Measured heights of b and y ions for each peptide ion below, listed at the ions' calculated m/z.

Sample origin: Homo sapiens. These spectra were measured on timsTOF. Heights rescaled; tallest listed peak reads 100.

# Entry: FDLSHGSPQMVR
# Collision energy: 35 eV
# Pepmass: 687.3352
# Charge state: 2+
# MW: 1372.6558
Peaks
274.187 : 100 [y2]
405.228 : 48 [y3]
630.339 : 65 [y5]
717.371 : 35 [y6]
744.331 : 45 [b7]
774.393 : 23 [y7]
911.452 : 31 [y8]
998.484 : 42 [y9]
1199.551 : 65 [b11]

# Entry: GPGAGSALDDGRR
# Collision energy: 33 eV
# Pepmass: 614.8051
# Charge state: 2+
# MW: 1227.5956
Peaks
283.140 : 61 [b4]
340.162 : 43 [b5]
388.242 : 100 [y3]
503.268 : 77 [y4]
611.315 : 40 [b8]
618.295 : 61 [y5]
726.342 : 30 [b9]
841.369 : 72 [b10]
889.449 : 33 [y8]
946.470 : 48 [y9]
1017.507 : 48 [y10]
1054.491 : 26 [b12]

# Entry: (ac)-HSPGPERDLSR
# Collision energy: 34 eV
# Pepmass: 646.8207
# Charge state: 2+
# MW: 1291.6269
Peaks
267.109 : 51 [b2]
490.262 : 68 [y4]
646.363 : 100 [y5]
647.278 : 90 [b6]
1026.533 : 59 [y9]
1118.522 : 65 [b10]

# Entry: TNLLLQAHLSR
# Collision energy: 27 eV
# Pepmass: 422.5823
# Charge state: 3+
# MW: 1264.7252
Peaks
216.098 : 35 [b2]
256.651 : 51 [y4^2+]
262.151 : 24 [y2]
356.198 : 65 [y6^2+]
375.235 : 51 [y3]
412.741 : 39 [y7^2+]
442.266 : 28 [b4]
469.283 : 75 [y8^2+]
512.294 : 100 [y4]
583.331 : 87 [y5]
711.390 : 65 [y6]
824.474 : 29 [y7]
937.558 : 15 [y8]
1050.642 : 22 [y9]

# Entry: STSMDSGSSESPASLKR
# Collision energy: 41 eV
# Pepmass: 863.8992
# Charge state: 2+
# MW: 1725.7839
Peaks
276.119 : 51 [b3]
303.214 : 30 [y2]
416.298 : 51 [y3]
503.330 : 100 [y4]
522.186 : 25 [b5]
609.218 : 37 [b6]
671.420 : 38 [y6]
753.272 : 45 [b8]
758.452 : 16 [y7]
887.495 : 22 [y8]
969.347 : 19 [b10]
974.527 : 19 [y9]
1056.379 : 27 [b11]
1061.559 : 19 [y10]
1118.580 : 42 [y11]
1205.612 : 16 [y12]
1320.639 : 20 [y13]
1538.712 : 20 [y15]

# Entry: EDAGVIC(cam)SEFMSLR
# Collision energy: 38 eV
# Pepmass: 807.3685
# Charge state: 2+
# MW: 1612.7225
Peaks
245.077 : 75 [b2]
316.114 : 25 [b3]
373.135 : 35 [b4]
375.235 : 70 [y3]
472.204 : 38 [b5]
506.276 : 66 [y4]
585.288 : 33 [b6]
653.344 : 45 [y5]
745.319 : 17 [b7]
782.387 : 100 [y6]
832.351 : 34 [b8]
869.419 : 40 [y7]
1029.449 : 51 [y8]
1142.533 : 42 [y9]
1241.602 : 46 [y10]
1298.623 : 22 [y11]
1369.660 : 25 [y12]

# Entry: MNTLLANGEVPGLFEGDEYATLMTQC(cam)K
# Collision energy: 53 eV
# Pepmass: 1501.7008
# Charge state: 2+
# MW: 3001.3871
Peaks
435.202 : 100 [y3]
460.222 : 88 [b4]
536.250 : 79 [y4]
667.290 : 75 [y5]
1043.519 : 79 [b10]

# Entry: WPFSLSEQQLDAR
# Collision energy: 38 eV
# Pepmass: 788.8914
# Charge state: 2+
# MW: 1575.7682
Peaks
246.156 : 28 [y2]
284.139 : 28 [b2]
361.183 : 40 [y3]
431.208 : 57 [b3]
474.267 : 10 [y4]
518.240 : 24 [b4]
602.326 : 71 [y5]
631.324 : 41 [b5]
718.356 : 25 [b6]
730.384 : 40 [y6]
847.398 : 18 [b7]
859.427 : 53 [y7]
946.459 : 100 [y8]
975.457 : 7 [b8]
1059.543 : 34 [y9]
1103.516 : 14 [b9]
1146.575 : 86 [y10]
1293.643 : 29 [y11]
1331.627 : 19 [b11]
1390.696 : 18 [y12]

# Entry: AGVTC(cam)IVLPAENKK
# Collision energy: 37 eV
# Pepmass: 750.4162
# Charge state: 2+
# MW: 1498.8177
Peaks
489.213 : 64 [b5]
518.293 : 52 [y4]
602.297 : 94 [b6]
686.383 : 100 [y6]
701.365 : 85 [b7]
799.467 : 45 [y7]
814.449 : 40 [b8]
898.536 : 50 [y8]
1011.620 : 73 [y9]
1171.650 : 45 [y10]
1272.698 : 22 [y11]

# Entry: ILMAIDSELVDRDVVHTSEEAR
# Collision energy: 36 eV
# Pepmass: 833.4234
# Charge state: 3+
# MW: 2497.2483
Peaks
227.175 : 66 [b2]
358.216 : 98 [b3]
429.253 : 44 [b4]
591.273 : 43 [y5]
657.364 : 46 [b6]
692.321 : 36 [y6]
813.416 : 61 [y14^2+]
835.445 : 83 [b15^2+]
921.453 : 63 [y16^2+]
928.448 : 21 [y8]
978.966 : 100 [y17^2+]
986.523 : 31 [b9]
1035.509 : 56 [y18^2+]
1071.027 : 71 [y19^2+]
1127.057 : 72 [b20^2+]
1136.547 : 56 [y20^2+]
1471.746 : 25 [b13]